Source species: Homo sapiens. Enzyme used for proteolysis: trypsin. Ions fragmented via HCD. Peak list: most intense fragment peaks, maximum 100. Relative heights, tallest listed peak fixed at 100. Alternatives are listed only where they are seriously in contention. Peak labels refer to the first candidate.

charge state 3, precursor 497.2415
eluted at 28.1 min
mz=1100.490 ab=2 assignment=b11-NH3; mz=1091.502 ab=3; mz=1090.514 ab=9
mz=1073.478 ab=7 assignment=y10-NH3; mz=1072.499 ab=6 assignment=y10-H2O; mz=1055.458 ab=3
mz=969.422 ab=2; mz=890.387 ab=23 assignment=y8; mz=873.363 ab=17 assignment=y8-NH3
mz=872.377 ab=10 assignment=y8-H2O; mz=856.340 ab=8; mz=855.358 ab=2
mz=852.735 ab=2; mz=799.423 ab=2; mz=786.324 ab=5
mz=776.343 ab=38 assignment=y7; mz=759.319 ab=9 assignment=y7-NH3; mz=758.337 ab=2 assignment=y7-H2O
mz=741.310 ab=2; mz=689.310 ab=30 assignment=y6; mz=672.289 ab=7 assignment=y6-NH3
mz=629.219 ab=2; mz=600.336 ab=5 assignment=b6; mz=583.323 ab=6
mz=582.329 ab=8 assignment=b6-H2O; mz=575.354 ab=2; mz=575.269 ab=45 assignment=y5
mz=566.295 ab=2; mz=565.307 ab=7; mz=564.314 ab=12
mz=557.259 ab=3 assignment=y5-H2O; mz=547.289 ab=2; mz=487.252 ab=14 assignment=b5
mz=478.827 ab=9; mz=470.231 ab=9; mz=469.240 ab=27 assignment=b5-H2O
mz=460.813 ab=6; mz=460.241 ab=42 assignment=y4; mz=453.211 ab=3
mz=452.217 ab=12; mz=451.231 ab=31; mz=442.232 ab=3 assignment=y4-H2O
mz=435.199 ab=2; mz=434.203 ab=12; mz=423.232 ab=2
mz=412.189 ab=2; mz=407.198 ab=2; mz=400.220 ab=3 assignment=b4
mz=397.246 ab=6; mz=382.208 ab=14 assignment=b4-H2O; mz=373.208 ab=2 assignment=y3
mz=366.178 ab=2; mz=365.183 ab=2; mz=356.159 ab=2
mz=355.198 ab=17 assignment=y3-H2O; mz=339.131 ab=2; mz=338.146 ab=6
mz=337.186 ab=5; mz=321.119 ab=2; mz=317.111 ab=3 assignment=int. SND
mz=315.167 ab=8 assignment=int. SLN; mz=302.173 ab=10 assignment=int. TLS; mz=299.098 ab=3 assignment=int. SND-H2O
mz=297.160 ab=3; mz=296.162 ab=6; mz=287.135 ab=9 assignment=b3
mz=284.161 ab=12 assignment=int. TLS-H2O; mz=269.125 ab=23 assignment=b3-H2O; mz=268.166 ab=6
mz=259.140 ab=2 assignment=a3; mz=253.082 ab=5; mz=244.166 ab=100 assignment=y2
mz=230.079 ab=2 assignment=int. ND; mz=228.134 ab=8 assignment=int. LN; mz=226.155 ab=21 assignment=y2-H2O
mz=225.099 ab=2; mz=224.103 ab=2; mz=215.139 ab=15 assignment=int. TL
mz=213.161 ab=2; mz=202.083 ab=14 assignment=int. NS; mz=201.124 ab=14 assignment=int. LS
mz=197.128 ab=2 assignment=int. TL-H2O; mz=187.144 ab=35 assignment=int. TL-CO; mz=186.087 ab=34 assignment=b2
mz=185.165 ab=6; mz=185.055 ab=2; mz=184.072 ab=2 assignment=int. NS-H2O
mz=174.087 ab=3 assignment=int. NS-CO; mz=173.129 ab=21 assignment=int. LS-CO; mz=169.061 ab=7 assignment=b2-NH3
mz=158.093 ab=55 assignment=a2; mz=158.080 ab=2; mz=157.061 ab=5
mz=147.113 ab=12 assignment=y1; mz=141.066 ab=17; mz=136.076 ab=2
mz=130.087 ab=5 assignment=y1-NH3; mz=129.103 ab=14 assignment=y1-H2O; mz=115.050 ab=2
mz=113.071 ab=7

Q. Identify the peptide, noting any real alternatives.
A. NATLSLNSNDSEPK - firm, 99%